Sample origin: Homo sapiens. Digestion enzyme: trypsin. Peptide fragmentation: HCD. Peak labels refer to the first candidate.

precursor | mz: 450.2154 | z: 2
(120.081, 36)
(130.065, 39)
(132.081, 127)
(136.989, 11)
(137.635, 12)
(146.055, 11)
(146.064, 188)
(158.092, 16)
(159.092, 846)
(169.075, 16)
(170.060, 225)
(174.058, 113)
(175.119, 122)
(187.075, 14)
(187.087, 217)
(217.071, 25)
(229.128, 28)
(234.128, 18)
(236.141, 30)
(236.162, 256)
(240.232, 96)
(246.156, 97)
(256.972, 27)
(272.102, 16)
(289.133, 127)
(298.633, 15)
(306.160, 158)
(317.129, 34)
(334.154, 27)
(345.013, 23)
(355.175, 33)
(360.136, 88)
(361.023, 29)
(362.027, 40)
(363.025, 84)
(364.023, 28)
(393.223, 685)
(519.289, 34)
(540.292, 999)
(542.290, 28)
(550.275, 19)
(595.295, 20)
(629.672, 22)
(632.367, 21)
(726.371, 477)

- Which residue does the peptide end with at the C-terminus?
  Arginine, symbol R.

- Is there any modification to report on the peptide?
  Yes. Present: acetylation on the N-terminus.

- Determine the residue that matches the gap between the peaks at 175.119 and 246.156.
  Taking the difference yields 71.037, in agreement with alanine (A), residue mass 71.037.

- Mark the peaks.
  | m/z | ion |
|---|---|
| 175.119 | y1 +R |
| 246.156 | y2 +A |
| 393.223 | y3 +F |
| 540.292 | y4 +F |
| 726.371 | y5 +W |
| 174.058 | b1 +[+42.0106]-M |
| 360.136 | b2 +W |
| 158.092 | y1-NH3 |
| 229.128 | y2-NH3 |
| 355.175 | y5-NH3²⁺ |
| 146.064 | a1 |
| 306.160 | internal-WF-CO |
| 334.154 | internal-WF |
| 120.081 | imm. F |
| 159.092 | imm. W |

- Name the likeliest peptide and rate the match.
  [+42.0106]-MWFFAR
Probability: 99%

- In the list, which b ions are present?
  b1 and b2.

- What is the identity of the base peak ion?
  The signal at m/z 540.292 is annotated y4: the last 4 residues (FFAR), charge 1+.